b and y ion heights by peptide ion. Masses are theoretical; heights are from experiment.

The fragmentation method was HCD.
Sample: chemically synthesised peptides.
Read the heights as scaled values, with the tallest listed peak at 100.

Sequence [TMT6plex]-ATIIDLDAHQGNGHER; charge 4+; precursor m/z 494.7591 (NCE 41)
mz[175.1190] = 24 = y1+
mz[221.1139] = 2 = y3++
mz[301.2073] = 29 = b1+
mz[304.1616] = 7 = y2+
mz[312.1461] = 1 = y8+++
mz[402.2550] = 100 = b2+
mz[441.2205] = 4 = y3+
mz[467.7155] = 13 = y8++
mz[498.2419] = 7 = y4+
mz[503.2341] = 5 = y9++
mz[515.3391] = 66 = b3+
mz[560.7476] = 4 = y10++
mz[612.2849] = 5 = y5+
mz[617.2896] = 2 = y11++
mz[628.4232] = 5 = b4+
mz[669.3063] = 41 = y6+
mz[674.8031] = 3 = y12++
mz[743.4501] = 15 = b5+
mz[797.3649] = 37 = y7+
mz[934.4238] = 10 = y8+
mz[971.5611] = 1 = b7+
mz[1005.4609] = 4 = y9+
mz[1120.4879] = 3 = y10+

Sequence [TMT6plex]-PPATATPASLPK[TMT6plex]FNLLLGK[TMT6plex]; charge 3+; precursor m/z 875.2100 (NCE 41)
mz[327.2230] = 21 = b1+
mz[376.2757] = 64 = y1+
mz[424.2757] = 9 = b2+
mz[433.2972] = 98 = y2+
mz[495.3128] = 56 = b3+
mz[546.3813] = 61 = y3+
mz[596.3605] = 90 = b4+
mz[659.4653] = 31 = y4+
mz[667.3976] = 98 = b5+
mz[744.4893] = 9 = y9++
mz[768.4453] = 100 = b6+
mz[772.5494] = 17 = y5+
mz[869.5188] = 6 = b13++
mz[886.5923] = 12 = y6+
mz[926.5403] = 10 = b14++
mz[936.5352] = 19 = b8+
mz[1023.5672] = 37 = b9+
mz[1033.6608] = 14 = y7+
mz[1136.6512] = 19 = b10+
mz[1487.9714] = 8 = y9+

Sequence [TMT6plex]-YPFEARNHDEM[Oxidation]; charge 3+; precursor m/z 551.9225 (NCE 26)
mz[166.0532] = 33 = y1+
mz[295.0958] = 8 = y2+
mz[393.2336] = 12 = b1+
mz[410.1228] = 5 = y3+
mz[444.6851] = 27 = y7++
mz[547.1817] = 2 = y4+
mz[554.2928] = 14 = b7++
mz[622.8223] = 44 = b8++
mz[631.2670] = 4 = y10++
mz[637.3547] = 8 = b3+
mz[661.2246] = 2 = y5+
mz[680.3358] = 100 = b9++
mz[744.8571] = 72 = b10++
mz[766.3973] = 30 = b4+
mz[817.3257] = 2 = y6+
mz[888.3629] = 2 = y7+
mz[1017.4055] = 1 = y8+